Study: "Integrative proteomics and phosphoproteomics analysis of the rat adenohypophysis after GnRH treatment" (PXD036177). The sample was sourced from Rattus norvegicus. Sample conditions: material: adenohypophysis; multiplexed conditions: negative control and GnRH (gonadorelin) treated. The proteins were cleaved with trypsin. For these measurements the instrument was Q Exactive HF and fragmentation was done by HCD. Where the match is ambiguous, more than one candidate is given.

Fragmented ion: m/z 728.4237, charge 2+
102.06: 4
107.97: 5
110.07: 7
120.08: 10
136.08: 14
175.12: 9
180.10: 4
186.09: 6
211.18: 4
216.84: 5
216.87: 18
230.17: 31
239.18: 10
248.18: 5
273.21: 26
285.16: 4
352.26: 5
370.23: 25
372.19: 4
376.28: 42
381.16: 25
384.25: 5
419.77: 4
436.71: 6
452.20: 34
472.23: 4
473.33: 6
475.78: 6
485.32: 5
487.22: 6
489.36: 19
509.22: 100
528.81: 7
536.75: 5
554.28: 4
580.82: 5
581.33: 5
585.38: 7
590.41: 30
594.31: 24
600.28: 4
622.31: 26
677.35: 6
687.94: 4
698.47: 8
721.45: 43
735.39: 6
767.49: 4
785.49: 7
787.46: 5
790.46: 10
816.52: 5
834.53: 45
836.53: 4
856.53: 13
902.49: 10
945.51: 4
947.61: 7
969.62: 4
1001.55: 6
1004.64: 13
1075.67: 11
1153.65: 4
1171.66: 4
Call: [TMT6plex]-C[Trioxidation]AGLLMTLK[TMT6plex], 90%
PTMs: a TMT 6/10/11-plex tag on the N-terminus, trioxidation on C1 and a TMT 6/10/11-plex tag on K9 | Chemical formula: C57[13C]8H116N12[15N]2O18S2 | Calculated monoisotopic mass: 1454.8243 Da | Precursor mass error: +5.9 ppm | Share of listed intensity explained: 57% | Bonds covered: 8 of 8 | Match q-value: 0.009 | Protein's organism: Rattus norvegicus | Stretches of unproven order: none
Assignments:
230.17	cleaved tag
376.28	y1
381.16	b1
452.20	b2
489.36	y2
509.22	b3
590.41	y3
594.31	a4
622.31	b4
721.45	y4
735.39	b5
816.52	y5-H2O
834.53	y5
947.61	y6
1004.64	y7
1075.67	y8